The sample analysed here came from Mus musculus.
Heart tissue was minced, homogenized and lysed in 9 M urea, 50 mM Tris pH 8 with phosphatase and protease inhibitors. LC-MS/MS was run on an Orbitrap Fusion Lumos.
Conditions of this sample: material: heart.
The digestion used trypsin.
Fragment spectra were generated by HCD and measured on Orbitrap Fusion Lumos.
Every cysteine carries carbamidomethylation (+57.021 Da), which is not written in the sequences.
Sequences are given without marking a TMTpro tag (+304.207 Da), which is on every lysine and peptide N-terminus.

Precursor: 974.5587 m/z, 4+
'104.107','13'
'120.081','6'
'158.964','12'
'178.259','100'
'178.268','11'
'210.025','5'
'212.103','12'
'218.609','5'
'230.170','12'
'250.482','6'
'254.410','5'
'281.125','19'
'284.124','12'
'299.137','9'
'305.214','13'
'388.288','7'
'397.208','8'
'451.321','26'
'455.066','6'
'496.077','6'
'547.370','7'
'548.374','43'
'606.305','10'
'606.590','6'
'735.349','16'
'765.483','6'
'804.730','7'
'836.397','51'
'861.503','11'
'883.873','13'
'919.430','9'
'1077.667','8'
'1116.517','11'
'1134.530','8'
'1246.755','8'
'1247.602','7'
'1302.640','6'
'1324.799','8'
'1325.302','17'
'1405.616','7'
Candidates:
1. EGDETPNSIPADIVFVIKDKEHPK	strong, 90%
Chemical formula: C151[13C]28H288N34[15N]8O52; Theoretical neutral mass: 3894.1885 Da; Mass error: +4.4 ppm; Explained intensity: 48%; Backbone bonds with an ion: 7 of 23; Taxon: Mus musculus; Order not shown by the fragments: E1-D3, P6-S8, P10-H22
Ion assignments: 836.397 [b5], 548.374 [y2], 451.321 [y1], 281.125 [int(PNS-H2O)], 1325.302 [y15^2 iso1], 735.349 [b4], 305.214 [tag ion], 284.124 [int(PAD)], 1116.517 [b8-H2O], 606.305 [b3], 299.137 [int(PNS)], 1324.799 [y15^2], 1134.530 [b8], 397.208 [int(IPAD)], 1247.602 [b9], 120.081 [imm(F)]